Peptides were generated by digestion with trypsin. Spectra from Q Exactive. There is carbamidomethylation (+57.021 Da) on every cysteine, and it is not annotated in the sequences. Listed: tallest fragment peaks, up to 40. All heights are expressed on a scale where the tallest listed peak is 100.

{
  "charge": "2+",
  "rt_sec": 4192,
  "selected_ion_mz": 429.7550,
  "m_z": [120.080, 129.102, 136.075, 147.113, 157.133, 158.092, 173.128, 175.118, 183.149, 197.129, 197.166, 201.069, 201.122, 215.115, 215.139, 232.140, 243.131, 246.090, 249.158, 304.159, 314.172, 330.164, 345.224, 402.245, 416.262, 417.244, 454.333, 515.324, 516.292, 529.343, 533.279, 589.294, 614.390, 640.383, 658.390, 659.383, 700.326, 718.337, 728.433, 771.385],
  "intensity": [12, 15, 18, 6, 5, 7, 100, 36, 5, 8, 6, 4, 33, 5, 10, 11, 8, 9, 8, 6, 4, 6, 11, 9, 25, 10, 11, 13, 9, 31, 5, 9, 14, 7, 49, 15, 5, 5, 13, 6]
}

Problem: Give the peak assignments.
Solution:
- 158.092: y1-17
- 173.128: a2
- 175.118: y1
- 201.122: b2
- 215.115: y2-17
- 215.139: internal-LE-28
- 232.140: y2
- 243.131: internal-LE
- 314.172: internal-ELA
- 330.164: b3
- 345.224: y3
- 416.262: y4
- 529.343: y5
- 640.383: y6-18
- 658.390: y6

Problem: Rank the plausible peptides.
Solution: SLELAIGR
How sure: near certain
Apparently also in the isolation window: KLVIIEGDLER (3+, m/z 428.92): y2 304.159, y3 417.244, b4 454.333, y5 589.294, y6 718.337